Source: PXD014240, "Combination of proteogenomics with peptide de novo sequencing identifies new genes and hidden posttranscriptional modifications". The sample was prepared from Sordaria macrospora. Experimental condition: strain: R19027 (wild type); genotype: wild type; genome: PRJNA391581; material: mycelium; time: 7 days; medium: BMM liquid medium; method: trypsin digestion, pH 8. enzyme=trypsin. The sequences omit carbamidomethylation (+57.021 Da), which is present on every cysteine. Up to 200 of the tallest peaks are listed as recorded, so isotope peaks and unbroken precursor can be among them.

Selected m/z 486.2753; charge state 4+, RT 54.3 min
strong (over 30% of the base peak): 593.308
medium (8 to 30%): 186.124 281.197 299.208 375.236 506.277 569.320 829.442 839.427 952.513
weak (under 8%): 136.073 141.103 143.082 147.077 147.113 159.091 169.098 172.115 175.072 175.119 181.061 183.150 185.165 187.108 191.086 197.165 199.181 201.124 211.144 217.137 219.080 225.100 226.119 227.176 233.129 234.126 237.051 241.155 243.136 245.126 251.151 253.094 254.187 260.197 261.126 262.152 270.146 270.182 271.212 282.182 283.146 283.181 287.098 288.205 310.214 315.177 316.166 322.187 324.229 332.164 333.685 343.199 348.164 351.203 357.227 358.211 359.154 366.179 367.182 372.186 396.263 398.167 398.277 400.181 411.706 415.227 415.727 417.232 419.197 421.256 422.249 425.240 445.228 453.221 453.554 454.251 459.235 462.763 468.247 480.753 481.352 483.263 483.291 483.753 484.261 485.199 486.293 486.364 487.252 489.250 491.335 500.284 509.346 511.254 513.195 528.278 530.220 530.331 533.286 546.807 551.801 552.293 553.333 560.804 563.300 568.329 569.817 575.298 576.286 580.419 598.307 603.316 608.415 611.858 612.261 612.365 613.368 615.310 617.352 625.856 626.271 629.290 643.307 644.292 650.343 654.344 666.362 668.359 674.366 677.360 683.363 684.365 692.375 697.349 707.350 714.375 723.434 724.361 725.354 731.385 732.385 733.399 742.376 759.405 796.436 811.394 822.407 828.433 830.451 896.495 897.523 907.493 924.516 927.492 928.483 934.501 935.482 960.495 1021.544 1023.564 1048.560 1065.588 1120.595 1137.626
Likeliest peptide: GKLPIVDKDGNLVSMISR (confidence 99%)
PTMs: none
Theoretical neutral mass: 1941.0717 Da
Matched intensity: 57%
Protein match: Inosine-5'-monophosphate dehydrogenase (SMACR_02848, A0A8S8ZTT4)
Residues: 215-232
Ions assigned:
141.103: b3-H2O(2+)
169.098: b2-NH3
175.119: y1
183.150: int(LP-CO)
186.124: b2
187.108: int(VS)
191.086: int(SM-CO)
201.124: int(IS)
211.144: int(LP)
219.080: int(SM)
245.126: y2-NH3
262.152: y2
271.212: a3
281.197: b3-H2O
282.182: b3-NH3
287.098: int(DGN)
299.208: b3
310.214: int(PIV)
324.229: int(LPI)
332.164: int(SMI)
343.199: int(VDK)
357.227: y3-H2O
358.211: y3-NH3
359.154: int(DKD)
375.236: y3
396.263: b4
400.181: int(DGNL)
419.197: int(SMIS)
425.240: int(PIVD)
481.352: a5
489.250: y4-NH3
491.335: b5-H2O
506.277: y4
509.346: b5
553.333: int(PIVDK)
560.804: b11-NH3(2+)
569.320: b11(2+)
569.817: b11(2+) isotope
575.298: y5-H2O
576.286: y5-NH3
580.419: a6
593.308: y5
608.415: b6
617.352: b12-NH3(2+)
625.856: b12(2+)
668.359: int(PIVDKD)
674.366: y6-H2O
692.375: y6
723.434: b7
1120.595: b11-NH3
1137.626: b11